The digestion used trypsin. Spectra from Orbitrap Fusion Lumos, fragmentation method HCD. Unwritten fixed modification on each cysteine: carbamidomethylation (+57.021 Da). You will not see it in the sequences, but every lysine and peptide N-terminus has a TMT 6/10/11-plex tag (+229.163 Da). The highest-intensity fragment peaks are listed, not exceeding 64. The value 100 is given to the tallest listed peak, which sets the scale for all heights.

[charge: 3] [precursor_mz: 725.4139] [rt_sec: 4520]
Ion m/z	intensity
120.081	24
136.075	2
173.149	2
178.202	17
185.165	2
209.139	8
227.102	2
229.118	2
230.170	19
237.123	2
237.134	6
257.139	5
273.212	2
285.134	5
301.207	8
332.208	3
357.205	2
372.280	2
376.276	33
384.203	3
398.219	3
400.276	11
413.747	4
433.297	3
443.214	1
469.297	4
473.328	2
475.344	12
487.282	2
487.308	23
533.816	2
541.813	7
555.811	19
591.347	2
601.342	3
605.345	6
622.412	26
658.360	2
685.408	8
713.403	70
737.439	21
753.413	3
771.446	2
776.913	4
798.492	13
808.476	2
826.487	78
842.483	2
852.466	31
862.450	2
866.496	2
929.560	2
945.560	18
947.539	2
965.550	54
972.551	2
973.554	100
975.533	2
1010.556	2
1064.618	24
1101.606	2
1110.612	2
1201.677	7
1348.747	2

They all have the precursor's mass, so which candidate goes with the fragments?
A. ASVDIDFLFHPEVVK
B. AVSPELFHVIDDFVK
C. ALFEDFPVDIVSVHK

AVSPELFHVIDDFVK, labeled B. Matching b and y ions: 4 for A, 20 for B and 4 for C.

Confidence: 0.99
Peak annotations: b7 973.55 | b6 826.49 | b5 713.40 | y6 965.55 | y1 376.28 | y5 852.47 | y3 622.41 | y7 1064.62 | Imm-F 120.08 | b3 487.31 | y4 737.44 | b8^2 555.81 | intact tag 230.17 | a7 945.56 | a6 798.49 | y2 475.34 | b2 400.28 | HV-28 internal 209.14 | b1 301.21 | a5 685.41 | y8 1201.68 | HV internal 237.13 | b9^2 605.35 | FH-28 internal 257.14 | FH internal 285.13 | b12^2 776.91 | b3-18 469.30 | FHV internal 384.20 | y8^2 601.34 | LFH internal 398.22 | PE internal 227.10 | a2 372.28 | b8 1110.61 | y9 1348.75 | a1 273.21 | ID internal 229.12 | y6-18 947.54 | b6-18 808.48 | VIDD internal 443.21